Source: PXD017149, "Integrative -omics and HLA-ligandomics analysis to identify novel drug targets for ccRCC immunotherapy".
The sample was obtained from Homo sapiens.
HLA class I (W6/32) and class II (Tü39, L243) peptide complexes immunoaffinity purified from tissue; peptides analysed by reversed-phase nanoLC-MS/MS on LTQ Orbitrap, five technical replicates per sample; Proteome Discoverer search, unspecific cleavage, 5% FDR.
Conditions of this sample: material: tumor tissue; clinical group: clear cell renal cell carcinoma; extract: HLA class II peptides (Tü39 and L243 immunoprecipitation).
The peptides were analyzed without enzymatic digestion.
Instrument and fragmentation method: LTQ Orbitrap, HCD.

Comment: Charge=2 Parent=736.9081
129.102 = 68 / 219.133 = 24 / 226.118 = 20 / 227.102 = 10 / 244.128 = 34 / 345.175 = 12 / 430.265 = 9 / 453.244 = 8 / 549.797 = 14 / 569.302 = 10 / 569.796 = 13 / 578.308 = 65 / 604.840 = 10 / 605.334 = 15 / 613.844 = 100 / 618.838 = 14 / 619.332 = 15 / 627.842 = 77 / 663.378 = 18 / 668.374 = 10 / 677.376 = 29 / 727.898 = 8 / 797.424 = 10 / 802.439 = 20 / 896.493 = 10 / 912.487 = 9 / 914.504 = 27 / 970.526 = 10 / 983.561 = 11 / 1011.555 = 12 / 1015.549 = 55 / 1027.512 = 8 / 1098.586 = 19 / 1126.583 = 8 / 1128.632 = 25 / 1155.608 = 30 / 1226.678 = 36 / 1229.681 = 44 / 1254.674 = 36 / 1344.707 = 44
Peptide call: KDTLTSRPAQGVVT (0.99)
Precursor error: +1.5 ppm
Explained intensity: 72%
Bonds covered: 11 of 13
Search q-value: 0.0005
Residues whose order the peaks leave open: S6-R7, P8-A9
Identified fragments: 219.133 [y2], 226.118 [b2-H2O], 227.102 [b2-NH3], 244.128 [b2], 345.175 [b3], 453.244 [internal PAQGV], 549.797 [b10++], 569.302 [b11-H2O++], 569.796 [b11-NH3++], 578.308 [b11++], 618.838 [b12-H2O++], 619.332 [b12-NH3++], 627.842 [b12++], 668.374 [b13-H2O++], 677.376 [b13++], 727.898 [precursor-H2O++], 802.439 [b7], 896.493 [y9-H2O], 914.504 [y9], 970.526 [b9], 1015.549 [y10], 1098.586 [b10], 1128.632 [y11], 1155.608 [b11], 1226.678 [a12], 1229.681 [y12], 1254.674 [b12], 1344.707 [y13]